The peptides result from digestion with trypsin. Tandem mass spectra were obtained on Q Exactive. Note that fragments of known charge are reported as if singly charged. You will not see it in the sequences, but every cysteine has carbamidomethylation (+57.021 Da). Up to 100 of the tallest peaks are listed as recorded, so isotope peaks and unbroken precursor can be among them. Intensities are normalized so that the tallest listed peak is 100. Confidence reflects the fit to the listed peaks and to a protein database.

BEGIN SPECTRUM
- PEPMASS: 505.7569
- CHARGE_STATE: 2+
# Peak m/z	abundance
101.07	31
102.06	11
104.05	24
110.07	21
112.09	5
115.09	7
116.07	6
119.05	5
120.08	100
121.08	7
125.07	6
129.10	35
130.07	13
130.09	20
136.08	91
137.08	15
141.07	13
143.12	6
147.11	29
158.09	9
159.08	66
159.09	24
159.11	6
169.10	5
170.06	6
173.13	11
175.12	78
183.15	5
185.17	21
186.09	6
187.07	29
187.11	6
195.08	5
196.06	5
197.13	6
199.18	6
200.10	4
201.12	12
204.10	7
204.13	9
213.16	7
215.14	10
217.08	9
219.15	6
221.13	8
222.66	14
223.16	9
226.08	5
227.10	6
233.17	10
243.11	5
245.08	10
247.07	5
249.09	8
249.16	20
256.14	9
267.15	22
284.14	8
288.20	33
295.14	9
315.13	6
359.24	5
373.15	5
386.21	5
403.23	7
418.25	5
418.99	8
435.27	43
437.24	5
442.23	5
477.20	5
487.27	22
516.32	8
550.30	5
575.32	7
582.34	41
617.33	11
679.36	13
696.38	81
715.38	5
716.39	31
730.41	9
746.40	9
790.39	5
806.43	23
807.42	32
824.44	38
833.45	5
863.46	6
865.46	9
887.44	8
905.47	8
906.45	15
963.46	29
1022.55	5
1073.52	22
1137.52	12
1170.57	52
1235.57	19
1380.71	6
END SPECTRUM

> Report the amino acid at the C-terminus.
Arginine (R).

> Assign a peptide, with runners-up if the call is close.
DAQNFFLR (99%)

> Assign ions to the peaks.
y1 175.12, y2 288.20, y3 435.27, y4 582.34, y5 696.38, y6 824.44, b2 187.07, b3 315.13, y1-NH3 158.09, y3-NH3 418.25, y5-NH3 679.36, y6-NH3 807.42, a2 159.08, imm Q 101.07, imm R-NH3 112.09, imm F 120.08, imm F M+1 121.08

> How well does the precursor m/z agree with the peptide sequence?
A theoretical m/z of 505.7563 puts the error at +1.1 ppm.

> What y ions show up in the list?
y1, y2, y3, y4, y5 and y6.

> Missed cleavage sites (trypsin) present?
No.

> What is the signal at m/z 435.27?
Ion: y3. m/z: 435.27. Corresponds to the last 3 residues (FLR), charge 1+.